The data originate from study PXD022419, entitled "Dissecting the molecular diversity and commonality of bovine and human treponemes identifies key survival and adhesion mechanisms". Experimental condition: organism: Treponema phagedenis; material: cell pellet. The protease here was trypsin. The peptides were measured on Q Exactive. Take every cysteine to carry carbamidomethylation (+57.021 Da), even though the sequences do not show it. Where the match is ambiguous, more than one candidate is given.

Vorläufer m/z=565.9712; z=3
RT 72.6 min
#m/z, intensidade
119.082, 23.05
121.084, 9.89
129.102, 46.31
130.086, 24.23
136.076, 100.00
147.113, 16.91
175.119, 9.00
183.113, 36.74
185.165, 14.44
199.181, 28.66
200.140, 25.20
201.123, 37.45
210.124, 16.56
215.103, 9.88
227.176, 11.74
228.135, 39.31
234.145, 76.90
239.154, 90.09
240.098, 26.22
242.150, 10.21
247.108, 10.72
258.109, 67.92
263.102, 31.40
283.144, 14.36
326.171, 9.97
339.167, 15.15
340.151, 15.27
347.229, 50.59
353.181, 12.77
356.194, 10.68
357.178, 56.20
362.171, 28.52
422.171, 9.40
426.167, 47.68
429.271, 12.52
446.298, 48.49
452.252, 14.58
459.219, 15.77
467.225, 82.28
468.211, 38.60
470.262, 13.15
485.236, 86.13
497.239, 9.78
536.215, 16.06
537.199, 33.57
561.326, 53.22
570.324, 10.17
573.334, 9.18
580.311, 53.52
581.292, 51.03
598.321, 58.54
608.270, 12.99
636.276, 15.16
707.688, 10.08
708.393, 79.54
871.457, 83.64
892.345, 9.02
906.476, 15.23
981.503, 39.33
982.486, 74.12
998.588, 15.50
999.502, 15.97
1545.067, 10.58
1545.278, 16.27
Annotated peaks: y1 147.113; y2 234.145; y3 347.229; y4 446.298; y5 561.326; y6 708.393; y7 871.457; b2 228.135; b3 357.178; b4 485.236; b5 598.321; y1-H2O 129.102; y1-NH3 130.086; y4-NH3 429.271; y8-H2O 981.503; y8-NH3 982.486; b2-H2O 210.124; b3-H2O 339.167; b3-NH3 340.151; b4-H2O 467.225; b4-NH3 468.211; b5-H2O 580.311; b5-NH3 581.292; a2 200.140; a5 570.324; int. LS-H2O 183.113; int. LS 201.123; int. DV 215.103; int. EQ-H2O 240.098; int. QI 242.150; int. EQ 258.109; int. FD 263.102; int. FDV 362.171; int. YFD 426.167; int. VEQI 470.262; immonium Y 136.076
Top hit: QVEQIVQYFDVLSK
Conf.: near certain, 99%
Competing matches: none
Mods: none
Calculated monoisotopic mass: 1694.8879 Da
Matched intensity: 77%
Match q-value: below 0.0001
Observed mass: 1694.892 Da